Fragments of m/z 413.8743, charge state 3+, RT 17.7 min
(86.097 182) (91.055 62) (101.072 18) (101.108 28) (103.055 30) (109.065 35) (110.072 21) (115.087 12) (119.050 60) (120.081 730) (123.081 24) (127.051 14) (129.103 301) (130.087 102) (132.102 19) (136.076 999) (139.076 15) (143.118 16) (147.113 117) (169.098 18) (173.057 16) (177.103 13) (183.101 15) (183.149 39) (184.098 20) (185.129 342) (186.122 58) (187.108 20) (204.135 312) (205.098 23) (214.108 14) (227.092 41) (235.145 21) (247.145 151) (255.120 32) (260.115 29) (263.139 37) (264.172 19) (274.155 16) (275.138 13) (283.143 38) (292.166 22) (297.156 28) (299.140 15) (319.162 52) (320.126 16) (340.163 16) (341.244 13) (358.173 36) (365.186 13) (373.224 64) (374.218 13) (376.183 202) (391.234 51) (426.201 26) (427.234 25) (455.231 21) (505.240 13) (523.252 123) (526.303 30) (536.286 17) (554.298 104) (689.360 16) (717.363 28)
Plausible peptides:
  KYVYYFGDGK, probability 99%
Modified residues: none
Elemental formula: C61H82N12O16
Calculated monoisotopic mass: 1238.5972 Da
Error: +3.1 ppm
Bond coverage: 8 of 9
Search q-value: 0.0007
Organism: Nitrospira moscoviensis
Measured neutral mass: 1238.601 Da
Fragment matches:
101.108  a1
120.081  immonium F
129.103  y1-H2O
130.087  y1-NH3
136.076  immonium Y
147.113  y1
173.057  int(GD)
177.103  int(FG-CO)
186.122  y2-H2O
187.108  y2-NH3
204.135  y2
205.098  int(FG)
235.145  int(YV-CO)
263.139  int(YV)
264.172  a2
274.155  b2-H2O
275.138  b2-NH3
292.166  b2
319.162  y3
320.126  int(FGD)
358.173  y4-H2O
373.224  b3-H2O
376.183  y4
391.234  b3
426.201  int(YVY)
505.240  y5-H2O
523.252  y5
526.303  a4
536.286  b4-H2O
554.298  b4
717.363  b5

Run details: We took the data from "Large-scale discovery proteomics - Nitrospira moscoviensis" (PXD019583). Species sampled: Nitrospira moscoviensis. Sample conditions: strain: M-1; genome: NZ_CP011801.1; material: cells; medium: NOB mineral salts medium with nitrite; setting: membrane bioreactor, steady state; extract: membrane protein fraction (DDM solubilised). Proteins were proteolysed with trypsin. The mass spectrometer used for acquisition was Q Exactive.